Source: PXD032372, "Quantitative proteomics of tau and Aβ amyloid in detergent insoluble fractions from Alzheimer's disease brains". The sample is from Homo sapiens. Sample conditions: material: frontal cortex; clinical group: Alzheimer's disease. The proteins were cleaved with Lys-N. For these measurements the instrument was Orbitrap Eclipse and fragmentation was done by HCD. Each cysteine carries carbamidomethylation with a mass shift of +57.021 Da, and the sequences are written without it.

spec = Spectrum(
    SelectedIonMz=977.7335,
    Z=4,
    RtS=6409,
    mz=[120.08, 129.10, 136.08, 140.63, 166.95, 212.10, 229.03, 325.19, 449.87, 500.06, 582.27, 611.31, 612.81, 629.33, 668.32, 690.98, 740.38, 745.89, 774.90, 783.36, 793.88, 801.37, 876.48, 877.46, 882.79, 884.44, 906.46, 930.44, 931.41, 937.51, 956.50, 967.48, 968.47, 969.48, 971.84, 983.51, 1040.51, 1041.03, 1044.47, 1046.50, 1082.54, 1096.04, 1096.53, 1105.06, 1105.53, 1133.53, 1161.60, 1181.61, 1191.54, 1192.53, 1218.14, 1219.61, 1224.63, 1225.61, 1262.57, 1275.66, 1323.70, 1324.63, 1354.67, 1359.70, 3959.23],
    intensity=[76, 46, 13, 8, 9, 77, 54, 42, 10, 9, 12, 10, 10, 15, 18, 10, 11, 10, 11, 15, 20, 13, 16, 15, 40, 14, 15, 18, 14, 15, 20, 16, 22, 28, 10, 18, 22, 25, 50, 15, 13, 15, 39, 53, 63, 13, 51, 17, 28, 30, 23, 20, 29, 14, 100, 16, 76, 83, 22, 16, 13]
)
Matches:
* KDATNVGDEGGFAPNILENSEALELVKEAIDKAGYTE 90%
Modifications: none
Elemental formula: C169H267N43O63
Theoretical neutral mass: 3906.9011 Da
Mass error: +1.0 ppm
Share of listed intensity explained: 57%
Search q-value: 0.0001
Measured neutral mass: 3906.905 Da
Order taken from the database: K1-V6, G7-D8, P14-N15, S20-L25, A29-I30, K32-E37
Assignments: 668.32: y6; 783.36: y7 +D; 967.48: y9 +AI; 1096.53: y10 +E; 1224.63: y11 +K; 612.81: y11^2+; 1323.70: y12 +V; 983.51: y18^2+; 1040.51: y19^2+ +N; 1105.06: y20^2+ +E; 1161.60: y21^2+ +L; 1218.14: y22^2+ +I; 882.79: y24^3+ +PN; 906.46: y25^3+ +A; 629.33: b6; 801.37: b8 +GD; 930.44: b9 +E; 1044.47: b11 +GG; 1191.54: b12 +F; 1262.57: b13 +A; 793.88: b16^2+ +PNI; 774.90: y14-NH3^2+; 1096.04: y20-H2O^2+; 611.31: b6-H2O; 212.10: int. PN; 325.19: int. PNI; 120.08: immonium F; 136.08: immonium Y